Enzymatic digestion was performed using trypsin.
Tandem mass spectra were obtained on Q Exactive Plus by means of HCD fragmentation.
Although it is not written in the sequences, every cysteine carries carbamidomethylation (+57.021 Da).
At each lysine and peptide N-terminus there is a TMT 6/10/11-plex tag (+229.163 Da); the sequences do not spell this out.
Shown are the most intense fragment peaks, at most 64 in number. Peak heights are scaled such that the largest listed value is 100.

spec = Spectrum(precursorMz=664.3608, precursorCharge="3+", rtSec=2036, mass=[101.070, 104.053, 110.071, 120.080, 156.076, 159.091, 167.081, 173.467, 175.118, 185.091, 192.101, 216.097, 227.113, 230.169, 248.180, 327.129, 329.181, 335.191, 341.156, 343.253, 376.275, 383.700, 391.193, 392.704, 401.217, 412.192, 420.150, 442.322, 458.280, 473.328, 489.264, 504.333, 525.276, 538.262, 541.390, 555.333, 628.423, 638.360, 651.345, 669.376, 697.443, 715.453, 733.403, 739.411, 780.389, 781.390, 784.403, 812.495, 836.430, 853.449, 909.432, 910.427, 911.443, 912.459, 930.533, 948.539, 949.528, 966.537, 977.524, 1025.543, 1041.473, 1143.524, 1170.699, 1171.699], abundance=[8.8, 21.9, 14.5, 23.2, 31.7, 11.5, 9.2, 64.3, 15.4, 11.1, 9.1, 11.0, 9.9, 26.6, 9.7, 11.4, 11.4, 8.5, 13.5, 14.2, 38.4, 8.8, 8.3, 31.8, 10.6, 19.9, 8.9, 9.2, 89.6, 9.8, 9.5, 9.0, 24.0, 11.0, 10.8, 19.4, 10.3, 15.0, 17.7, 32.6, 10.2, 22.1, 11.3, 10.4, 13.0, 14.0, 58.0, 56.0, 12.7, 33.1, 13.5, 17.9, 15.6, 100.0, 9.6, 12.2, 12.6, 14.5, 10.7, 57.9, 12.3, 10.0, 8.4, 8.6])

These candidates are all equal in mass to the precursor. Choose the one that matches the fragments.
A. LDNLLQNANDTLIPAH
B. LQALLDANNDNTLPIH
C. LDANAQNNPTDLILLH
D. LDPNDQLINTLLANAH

Best fit: D
The counts of b and y ions that match are 4 for A, 2 for B, 3 for C and 16 for D.

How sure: 99%
Ions assigned: b6 at 912.46, b2 at 458.28, b5 at 784.40, b7 at 1025.54, y8 at 853.45, b4 at 669.38, y1 at 156.08, tag ion at 230.17, y5 at 525.28, y4 at 412.19, b3 at 555.33, y6 at 638.36, immonium H at 110.07, y9 at 966.54, b1 at 343.25, y3 at 341.16, y8-NH3 at 836.43, int. INT at 329.18, int. DPN at 327.13, int. NT at 216.10, y7 at 739.41, y2 at 227.11, immonium Q at 101.07